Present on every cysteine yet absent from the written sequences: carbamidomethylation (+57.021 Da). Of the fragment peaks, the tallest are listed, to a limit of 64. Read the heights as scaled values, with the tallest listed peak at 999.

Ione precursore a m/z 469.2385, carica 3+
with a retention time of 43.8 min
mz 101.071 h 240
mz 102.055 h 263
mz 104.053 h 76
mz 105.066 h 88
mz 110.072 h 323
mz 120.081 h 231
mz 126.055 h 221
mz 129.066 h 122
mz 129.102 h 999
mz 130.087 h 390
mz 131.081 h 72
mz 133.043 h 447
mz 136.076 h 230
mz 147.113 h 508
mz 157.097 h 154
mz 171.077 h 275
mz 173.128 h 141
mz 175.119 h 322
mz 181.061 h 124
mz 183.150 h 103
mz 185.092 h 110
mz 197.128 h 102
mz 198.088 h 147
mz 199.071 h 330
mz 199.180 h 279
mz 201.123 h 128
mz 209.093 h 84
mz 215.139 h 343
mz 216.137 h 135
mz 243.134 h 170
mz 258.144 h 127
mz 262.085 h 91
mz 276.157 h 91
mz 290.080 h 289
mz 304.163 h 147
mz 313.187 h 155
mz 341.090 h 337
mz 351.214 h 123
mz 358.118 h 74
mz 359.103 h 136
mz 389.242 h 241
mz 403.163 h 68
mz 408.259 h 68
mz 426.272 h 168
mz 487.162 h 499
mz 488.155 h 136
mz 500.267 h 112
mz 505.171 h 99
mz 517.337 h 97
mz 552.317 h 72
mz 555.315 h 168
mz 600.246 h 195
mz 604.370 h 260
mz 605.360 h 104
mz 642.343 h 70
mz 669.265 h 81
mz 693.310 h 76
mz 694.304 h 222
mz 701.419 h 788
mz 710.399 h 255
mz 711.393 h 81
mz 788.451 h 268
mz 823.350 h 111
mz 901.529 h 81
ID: QSCELSPSKLEK - very strong
Modified residues: only the fixed ones
Calculated monoisotopic mass: 1404.6919 Da
Explained intensity: 53%
Bonds covered: 8 of 11
Protein: Ras GTPase-activating protein 1 (RASA1, P20936)
Residues: 826-837
Organism: Homo sapiens
Precursor neutral mass: 1404.694 Da
Fragment annotation: a1 (101.071) | E immonium (102.055) | y1-H2O (129.102) | y1-NH3 (130.087) | C(cam) immonium (133.043) | y1 (147.113) | b2-H2O (198.088) | b2-NH3 (199.071) | y2-H2O (258.144) | y2 (276.157) | PSK internal (313.187) | y6^2 (351.214) | b3-H2O (358.118) | b3-NH3 (359.103) | y3 (389.242) | CEL internal (403.163) | PSKL internal (426.272) | b4-H2O (487.162) | b4 (505.171) | y4 (517.337) | PSKLE internal (555.315) | b5-H2O (600.246) | y5 (604.370) | y6 (701.419) | y7 (788.451) | y8 (901.529)

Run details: Sample: Homo sapiens. Conditions of this sample: material: cell line; strain: OVCAR5. Digested with trypsin. Fragmentation mode: HCD.